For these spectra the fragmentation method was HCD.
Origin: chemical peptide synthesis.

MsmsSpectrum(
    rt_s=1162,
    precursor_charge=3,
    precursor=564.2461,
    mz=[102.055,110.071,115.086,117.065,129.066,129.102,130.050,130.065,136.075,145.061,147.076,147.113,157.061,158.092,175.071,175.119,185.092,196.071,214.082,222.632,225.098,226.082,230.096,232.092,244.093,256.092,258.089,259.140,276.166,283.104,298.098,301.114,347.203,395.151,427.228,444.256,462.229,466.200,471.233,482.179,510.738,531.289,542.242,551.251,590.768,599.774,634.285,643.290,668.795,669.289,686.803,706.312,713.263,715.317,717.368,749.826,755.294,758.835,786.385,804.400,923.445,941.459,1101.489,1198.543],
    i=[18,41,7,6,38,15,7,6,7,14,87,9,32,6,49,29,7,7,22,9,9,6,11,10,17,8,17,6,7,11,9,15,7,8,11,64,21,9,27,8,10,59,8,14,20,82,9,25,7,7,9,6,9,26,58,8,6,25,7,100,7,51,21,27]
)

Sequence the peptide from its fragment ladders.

Precursor at m/z 564.2461 and 3+, hence neutral mass 1689.716 Da.

y ladder as read from the C-terminus, with water plus a proton (19.018) as the base:
y1 175.119: +156.101 = R
y2 276.166: +101.047 = T
y3 347.203: +71.037 = A
y4 444.256: +97.053 = P
y5 531.289: +87.033 = S
y6 717.368: +186.079 = W
y7 804.400: +87.032 = S
y8 941.459: +137.059 = H
y9 1101.489: +160.030 = C(+57.02)
y10 1198.543: +97.054 = P
From the final y ion to the whole peptide (MH+): 492.18 = a gap, not read here

These singly charged ions give only part of the sequence: (492.18 Da)PC(+57.02)HSWSPATR.

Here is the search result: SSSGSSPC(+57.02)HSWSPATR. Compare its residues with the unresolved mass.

Gap 492.18 -> SSSGSS (492.182)
Total: 1689.717 Da calculated, 1689.716 Da from the precursor.

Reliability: almost certain
Peaks accounted for:
  110.071 imm(H)
  117.065 internal-SG-CO
  145.061 internal-SG
  147.076 a2
  157.061 b2-H2O
  158.092 y1-NH3
  175.071 b2
  175.119 y1
  185.092 internal-SP
  214.082 internal-SSG-H2O
  222.632 y4(2+)
  225.098 internal-HS
  230.096 internal-PC(+57.02)-CO
  232.092 internal-SSG
  244.093 b3-H2O
  258.089 internal-PC(+57.02)
  259.140 y2-NH3
  276.166 y2
  298.098 internal-C(+57.02)H
  301.114 b4-H2O
  347.203 y3
  395.151 internal-PC(+57.02)H
  427.228 y4-NH3
  444.256 y4
  462.229 y8-H2O(2+)
  471.233 y8(2+)
  482.179 internal-SPC(+57.02)H
  531.289 y5
  542.242 y9-H2O(2+)
  551.251 y9(2+)
  590.768 y10-H2O(2+)
  599.774 y10(2+)
  634.285 y11-H2O(2+)
  643.290 y11(2+)
  686.803 y12(2+)
  706.312 y13-H2O(2+)
  715.317 y13(2+)
  717.368 y6
  749.826 y14-H2O(2+)
  755.294 internal-PC(+57.02)HSWS
  758.835 y14(2+)
  786.385 y7-H2O
  804.400 y7
  923.445 y8-H2O
  941.459 y8
  1101.489 y9
  1198.543 y10